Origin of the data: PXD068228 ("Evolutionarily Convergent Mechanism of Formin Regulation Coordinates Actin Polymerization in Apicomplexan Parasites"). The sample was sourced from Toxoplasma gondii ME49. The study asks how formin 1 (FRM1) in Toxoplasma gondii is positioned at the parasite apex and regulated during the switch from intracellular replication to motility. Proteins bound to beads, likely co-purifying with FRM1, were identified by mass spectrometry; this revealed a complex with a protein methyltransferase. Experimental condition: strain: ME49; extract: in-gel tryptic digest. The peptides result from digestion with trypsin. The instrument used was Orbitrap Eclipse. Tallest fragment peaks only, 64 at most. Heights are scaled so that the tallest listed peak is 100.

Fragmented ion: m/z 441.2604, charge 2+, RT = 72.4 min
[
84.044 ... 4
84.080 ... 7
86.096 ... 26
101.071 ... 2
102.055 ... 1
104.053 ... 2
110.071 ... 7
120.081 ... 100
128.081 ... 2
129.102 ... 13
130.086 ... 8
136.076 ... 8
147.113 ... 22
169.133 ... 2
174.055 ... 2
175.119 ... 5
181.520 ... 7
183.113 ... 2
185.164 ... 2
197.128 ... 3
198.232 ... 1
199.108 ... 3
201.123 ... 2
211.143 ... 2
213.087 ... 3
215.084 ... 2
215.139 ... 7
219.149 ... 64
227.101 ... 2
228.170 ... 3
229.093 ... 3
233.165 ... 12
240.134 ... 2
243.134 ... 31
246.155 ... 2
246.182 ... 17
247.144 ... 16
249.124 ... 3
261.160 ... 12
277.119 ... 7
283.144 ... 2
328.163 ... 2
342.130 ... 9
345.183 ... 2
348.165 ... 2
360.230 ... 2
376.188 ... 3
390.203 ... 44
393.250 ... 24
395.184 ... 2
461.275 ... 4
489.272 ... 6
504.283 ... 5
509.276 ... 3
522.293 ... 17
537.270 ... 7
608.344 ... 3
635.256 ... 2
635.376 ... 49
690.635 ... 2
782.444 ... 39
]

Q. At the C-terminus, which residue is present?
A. K = lysine.

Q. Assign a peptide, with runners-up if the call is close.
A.
* VFLEFVK 99%

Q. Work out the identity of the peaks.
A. 120.081 = imm. F, 219.149 = a_2+, 635.376 = y_5+, 390.203 = FLE internal, 782.444 = y_6+, 243.134 = LE internal, 86.096 = imm. L/I, 393.250 = y_3+, 147.113 = y_1+, 522.293 = y_4+, 246.182 = y_2+, 247.144 = b_2+, 129.102 = y_1-H2O+, 261.160 = FL internal, 233.165 = FL-CO internal, 130.086 = y_1-NH3+, 277.119 = EF internal, 537.270 = FLEF internal, 215.139 = LE-CO internal, 84.080 = imm. K-NH3, 489.272 = b_4+, 504.283 = y_4-H2O+, 84.044 = imm. E-H2O, 461.275 = a_4+, 376.188 = EFV internal, 249.124 = EF-CO internal, 228.170 = y_2-H2O+, 360.230 = b_3+, 102.055 = imm. E